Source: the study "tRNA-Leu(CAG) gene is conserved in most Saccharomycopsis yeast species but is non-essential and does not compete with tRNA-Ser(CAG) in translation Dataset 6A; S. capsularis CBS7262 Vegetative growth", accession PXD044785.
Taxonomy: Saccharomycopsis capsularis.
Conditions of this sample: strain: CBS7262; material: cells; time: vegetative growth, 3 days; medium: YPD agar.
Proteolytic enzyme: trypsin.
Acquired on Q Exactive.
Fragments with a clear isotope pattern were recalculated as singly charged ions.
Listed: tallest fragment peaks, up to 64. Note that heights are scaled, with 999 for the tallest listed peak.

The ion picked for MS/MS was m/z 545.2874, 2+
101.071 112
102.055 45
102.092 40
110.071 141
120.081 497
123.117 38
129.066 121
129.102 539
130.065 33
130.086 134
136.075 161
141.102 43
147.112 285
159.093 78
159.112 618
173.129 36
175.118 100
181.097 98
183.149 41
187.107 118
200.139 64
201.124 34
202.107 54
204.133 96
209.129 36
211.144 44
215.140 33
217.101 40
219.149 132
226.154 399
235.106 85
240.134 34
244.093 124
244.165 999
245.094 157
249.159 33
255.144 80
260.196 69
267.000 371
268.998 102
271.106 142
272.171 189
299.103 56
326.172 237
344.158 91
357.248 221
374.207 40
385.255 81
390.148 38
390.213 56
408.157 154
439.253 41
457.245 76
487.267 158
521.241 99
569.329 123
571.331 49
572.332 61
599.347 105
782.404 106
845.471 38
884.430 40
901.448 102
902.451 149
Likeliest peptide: M(ox)PYLPLDPK
Confidence: 98%
Precursor error: +2.4 ppm; Bonds covered: 5 of 8; Source protein: 2-isopropylmalate synthase (DASC09_004410, A0AAV5QEN4); Stretches of unproven order: M1-P2, P5-D7
Peaks accounted for: y1 = 147.11; y2 = 244.17; y5 = 569.33; y7 = 845.47; b2 = 245.09; b3 = 408.16; b4 = 521.24; y1-H2O = 129.10; y1-NH3 = 130.09; y2-H2O = 226.15; b2-CH4SO = 181.10; b3-CH4SO = 344.16; b3-H2O = 390.15; b4-CH4SO = 457.25; b7-CH4SO = 782.40; a2 = 217.10; int(PLD) = 326.17; int(PYL) = 374.21; int(LPLD) = 439.25; imm. Y = 136.08